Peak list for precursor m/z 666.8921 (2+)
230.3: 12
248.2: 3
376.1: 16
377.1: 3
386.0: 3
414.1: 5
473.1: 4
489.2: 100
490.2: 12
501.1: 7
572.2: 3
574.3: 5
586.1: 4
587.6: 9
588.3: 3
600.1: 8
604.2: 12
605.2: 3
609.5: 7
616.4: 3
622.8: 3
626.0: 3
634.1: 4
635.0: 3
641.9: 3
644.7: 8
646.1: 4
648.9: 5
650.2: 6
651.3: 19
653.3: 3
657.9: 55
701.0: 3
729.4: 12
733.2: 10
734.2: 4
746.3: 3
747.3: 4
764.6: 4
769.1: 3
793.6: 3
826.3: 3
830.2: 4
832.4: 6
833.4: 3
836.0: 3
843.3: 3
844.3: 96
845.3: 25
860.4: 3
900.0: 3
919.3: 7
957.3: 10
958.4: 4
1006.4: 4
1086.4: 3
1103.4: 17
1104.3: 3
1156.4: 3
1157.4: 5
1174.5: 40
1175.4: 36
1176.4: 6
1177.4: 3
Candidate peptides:
* (+229.16)-PSSVEDIK(+229.16), probability 0.99
Chemical formula: C53[13C]8H103N11[15N]2O19
Calculated monoisotopic mass: 1331.7702 Da
Precursor mass error: -0.4 ppm
Matched intensity: 61%
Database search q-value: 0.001
Taxon: Homo sapiens
Measured neutral mass: 1331.770 Da
Residues whose order the peaks leave open: none
Identified fragments:
230.3: 12 "n/a"
248.2: 3 "n/a"
376.1: 16 "y1"
377.1: 3 "y1 isotope"
386.0: 3 "n/a"
414.1: 5 "b2"
473.1: 4 "a3"
489.2: 100 "y2"
490.2: 12 "y2 isotope"
501.1: 7 "b3"
572.2: 3 "a4"
574.3: 5 "n/a"
586.1: 4 "n/a"
587.6: 9 "n/a"
588.3: 3 "n/a"
600.1: 8 "b4"
604.2: 12 "y3"
605.2: 3 "y3 isotope"
609.5: 7 "n/a"
616.4: 3 "n/a"
622.8: 3 "n/a"
626.0: 3 "n/a"
634.1: 4 "n/a"
635.0: 3 "n/a"
641.9: 3 "n/a"
644.7: 8 "n/a"
646.1: 4 "n/a"
648.9: 5 "n/a"
650.2: 6 "n/a"
651.3: 19 "n/a"
653.3: 3 "n/a"
657.9: 55 "p-H2O^2"
701.0: 3 "n/a"
729.4: 12 "b5"
733.2: 10 "y4"
734.2: 4 "y4 isotope"
746.3: 3 "n/a"
747.3: 4 "n/a"
764.6: 4 "n/a"
769.1: 3 "n/a"
793.6: 3 "n/a"
826.3: 3 "b6-H2O"
830.2: 4 "n/a"
832.4: 6 "y5"
833.4: 3 "y5 isotope"
836.0: 3 "n/a"
843.3: 3 "n/a"
844.3: 96 "b6"
845.3: 25 "b6 isotope"
860.4: 3 "n/a"
900.0: 3 "n/a"
919.3: 7 "y6"
957.3: 10 "b7"
958.4: 4 "b7 isotope"
1006.4: 4 "y7"
1086.4: 3 "n/a"
1103.4: 17 "n/a"
1104.3: 3 "n/a"
1156.4: 3 "n/a"
1157.4: 5 "n/a"
1174.5: 40 "n/a"
1175.4: 36 "n/a"
1176.4: 6 "n/a"
1177.4: 3 "n/a"

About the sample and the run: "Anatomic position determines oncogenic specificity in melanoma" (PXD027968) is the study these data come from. Sample organism: Homo sapiens. Sample details: strain: WM3918; material: melanoma cells; genotype: CRKL overexpression; extract: anti-V5 immunoprecipitation; multiplexed groups: V5-tagged CRKL bait (6 replicates) and untagged CRKL control (5 replicates). Proteins were cut into peptides with trypsin. MS instrument: Orbitrap Fusion Lumos | fragmentation: CID. Fragment tolerance: 0.5 m/z.